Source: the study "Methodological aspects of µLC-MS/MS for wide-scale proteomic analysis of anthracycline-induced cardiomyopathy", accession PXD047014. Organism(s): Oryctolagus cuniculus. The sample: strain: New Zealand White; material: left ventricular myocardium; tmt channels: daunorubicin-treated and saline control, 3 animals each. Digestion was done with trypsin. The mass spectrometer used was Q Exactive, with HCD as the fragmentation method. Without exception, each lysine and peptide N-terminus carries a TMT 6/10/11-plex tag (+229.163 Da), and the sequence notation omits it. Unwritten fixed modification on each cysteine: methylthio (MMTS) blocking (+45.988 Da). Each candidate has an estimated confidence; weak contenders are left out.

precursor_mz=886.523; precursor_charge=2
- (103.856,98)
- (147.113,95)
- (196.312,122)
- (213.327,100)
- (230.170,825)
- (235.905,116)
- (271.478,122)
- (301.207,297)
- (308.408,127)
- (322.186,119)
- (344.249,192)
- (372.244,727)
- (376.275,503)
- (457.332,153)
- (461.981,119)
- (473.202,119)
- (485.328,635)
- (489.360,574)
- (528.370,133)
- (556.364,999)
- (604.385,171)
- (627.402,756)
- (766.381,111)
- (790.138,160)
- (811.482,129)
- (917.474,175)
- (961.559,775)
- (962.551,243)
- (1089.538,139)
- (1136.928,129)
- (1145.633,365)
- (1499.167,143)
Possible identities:
1) AAIAAPSPPYDIK (0.99)
Calculated monoisotopic mass: 1771.0286 Da
Intensity explained: 78%
Protein's organism: Oryctolagus cuniculus
Precursor neutral mass: 1771.031 Da
Order not fixed by the main ion series: P6-S7, P8-Y10
Annotated peaks: 230.170 (intact tag), 301.207 (b1+), 344.249 (a2+), 372.244 (b2+), 376.275 (y1+), 457.332 (a3+), 473.202 (internal PPYD), 485.328 (b3+), 489.360 (y2+), 528.370 (a4+), 556.364 (b4+), 604.385 (y3+), 627.402 (b5+), 811.482 (b7+), 961.559 (y6+), 1145.633 (y8+)